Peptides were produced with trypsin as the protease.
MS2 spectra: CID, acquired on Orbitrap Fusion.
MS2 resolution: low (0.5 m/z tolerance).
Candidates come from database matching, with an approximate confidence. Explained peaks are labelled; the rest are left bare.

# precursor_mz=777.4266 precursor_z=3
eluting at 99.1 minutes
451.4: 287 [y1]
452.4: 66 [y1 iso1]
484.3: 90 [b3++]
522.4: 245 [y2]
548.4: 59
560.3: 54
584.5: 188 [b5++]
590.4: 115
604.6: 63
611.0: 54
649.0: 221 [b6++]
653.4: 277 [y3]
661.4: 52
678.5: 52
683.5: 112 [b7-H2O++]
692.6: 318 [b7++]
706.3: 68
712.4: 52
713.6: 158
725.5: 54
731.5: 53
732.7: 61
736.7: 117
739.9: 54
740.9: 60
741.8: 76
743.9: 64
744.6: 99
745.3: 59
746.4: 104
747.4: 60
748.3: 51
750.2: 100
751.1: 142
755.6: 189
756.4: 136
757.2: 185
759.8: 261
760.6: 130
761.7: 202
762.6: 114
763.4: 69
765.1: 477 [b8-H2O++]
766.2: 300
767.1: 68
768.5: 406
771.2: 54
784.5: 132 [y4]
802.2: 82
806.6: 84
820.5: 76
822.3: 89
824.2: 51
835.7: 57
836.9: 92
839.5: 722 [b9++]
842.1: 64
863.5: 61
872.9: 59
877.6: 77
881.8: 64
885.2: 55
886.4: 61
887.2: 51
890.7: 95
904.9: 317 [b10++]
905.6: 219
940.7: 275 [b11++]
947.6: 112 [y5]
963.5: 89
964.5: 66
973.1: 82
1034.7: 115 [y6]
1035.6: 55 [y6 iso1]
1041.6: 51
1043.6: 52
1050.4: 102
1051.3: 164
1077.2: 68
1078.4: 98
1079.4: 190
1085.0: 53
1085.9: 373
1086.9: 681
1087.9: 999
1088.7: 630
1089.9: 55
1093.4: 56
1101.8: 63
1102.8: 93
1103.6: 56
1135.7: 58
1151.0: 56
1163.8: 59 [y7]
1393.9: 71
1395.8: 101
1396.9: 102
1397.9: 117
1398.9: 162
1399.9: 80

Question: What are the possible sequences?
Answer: (+304.21)-TK(+304.21)EAEESYMMAK(+304.21), 99%

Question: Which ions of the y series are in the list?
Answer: y1, y2, y3, y4, y5, y6 and y7.

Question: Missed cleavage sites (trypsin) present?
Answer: Cleavage did not occur after K2; the total is 1.

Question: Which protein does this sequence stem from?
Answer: Protein O-mannosyl-transferase TMTC3 (TMTC3, Q6ZXV5), residues 496 to 507.